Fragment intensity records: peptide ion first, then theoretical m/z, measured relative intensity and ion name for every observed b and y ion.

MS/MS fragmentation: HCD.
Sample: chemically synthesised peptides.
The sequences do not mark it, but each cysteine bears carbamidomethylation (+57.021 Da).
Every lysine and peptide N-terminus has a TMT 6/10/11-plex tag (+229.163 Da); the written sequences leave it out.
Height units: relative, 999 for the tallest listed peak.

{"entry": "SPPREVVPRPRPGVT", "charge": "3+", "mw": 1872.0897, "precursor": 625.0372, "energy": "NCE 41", "mz_values": [120.066,219.134,317.202,334.208,373.208,398.729,414.255,440.262,448.264,489.796,497.798,539.330,546.324,603.851,624.375,626.362,667.409,672.901,681.902,730.428,778.955,796.451,827.989,879.516,978.584,1206.695], "intensity_values": [210,100,999,669,330,380,70,250,280,70,380,569,120,250,250,699,80,140,70,190,290,170,270,280,80,60], "ion": ["y1","y2","b1","b4++","y4","b5++","b2","y8++","b6++","y9++","b7++","y10++","b8++","y11++","b9++","y6","b4","b10++","y12++","y13++","y14++","b5","b13++","y8","y9","y11"]}

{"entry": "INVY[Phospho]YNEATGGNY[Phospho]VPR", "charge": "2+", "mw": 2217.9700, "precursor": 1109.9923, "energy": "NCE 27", "mz_values": [175.119,272.172,343.254,371.240,457.297,556.366,614.270,728.313,785.334,799.395,842.356,943.403,962.459,1014.440,1076.502,1143.483,1205.544,1257.526,1276.581,1377.629,1420.589,1663.619,1762.687,1876.730,1947.813], "intensity_values": [110,999,689,200,380,300,90,90,160,260,370,310,150,290,200,110,180,140,160,110,140,100,110,150,150], "ion": ["y1","y2","b1","y3","b2","b3","y4","y5","y6","b4","y7","y8","b5","y9","b6","y10","b7","y11","b8","b9","y12","y13","y14","y15","b14"]}

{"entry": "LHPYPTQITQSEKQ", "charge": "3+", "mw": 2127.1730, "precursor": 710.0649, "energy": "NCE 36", "mz_values": [147.076,240.660,289.187,343.254,370.718,419.245,469.768,480.313,504.334,533.798,577.366,590.340,633.377,640.864,720.409,740.429,848.468,938.530,949.515,1062.599,1066.588,1190.658,1291.706,1388.758], "intensity_values": [40,40,70,300,220,20,80,999,270,130,100,30,150,10,380,519,140,20,260,70,40,10,10,10], "ion": ["y1","b2++","b3++","b1","b4++","b5++","b6++","b2","y2","b7++","b3","b8++","y3","b9++","y4","b4","y5","b6","y6","y7","b7","y8","y9","y10"]}

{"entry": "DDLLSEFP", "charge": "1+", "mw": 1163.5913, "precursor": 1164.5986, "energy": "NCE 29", "mz_values": [345.197,460.224,573.308,686.392,773.424,902.467,1049.535], "intensity_values": [90,270,280,420,250,899,999], "ion": ["b1","b2","b3","b4","b5","b6","b7"]}

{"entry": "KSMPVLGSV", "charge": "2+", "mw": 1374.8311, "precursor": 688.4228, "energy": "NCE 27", "mz_values": [118.086,205.118,262.140,375.224,451.780,501.315,557.857,571.345,586.367,629.883,674.460,805.501,1001.622,1114.706,1171.727], "intensity_values": [20,80,40,70,40,629,999,120,519,649,30,110,60,30,10], "ion": ["y1","y2","y3","y4","b4++","b5++","b6++","y6","b7++","b8++","b2","b3","b5","b6","b7"]}

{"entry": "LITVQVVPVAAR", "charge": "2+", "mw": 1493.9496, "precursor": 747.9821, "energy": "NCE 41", "mz_values": [175.119,246.156,317.193,343.254,356.229,416.262,456.338,513.314,557.386,612.383,656.454,711.451,784.513,839.510,883.581,938.578,982.650,1039.626,1152.710], "intensity_values": [549,50,80,999,40,20,440,320,460,150,320,150,639,230,350,200,170,430,370], "ion": ["y1","y2","y3","b1","y7++","y4","b2","y5","b3","y6","b4","y7","b5","y8","b6","y9","b7","y10","y11"]}

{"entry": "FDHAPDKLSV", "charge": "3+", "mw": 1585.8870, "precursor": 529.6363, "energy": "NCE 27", "mz_values": [205.118,315.166,350.684,444.274,456.724,479.792,492.266,548.322,629.324,635.353,675.460,700.362,790.487,887.540,958.577], "intensity_values": [55,999,749,943,83,305,166,28,389,55,83,555,55,666,55], "ion": ["y2","b3++","b4++","y6++","b6++","y7++","b2","y8++","b3","b7++","y4","b4","y5","y6","y7"]}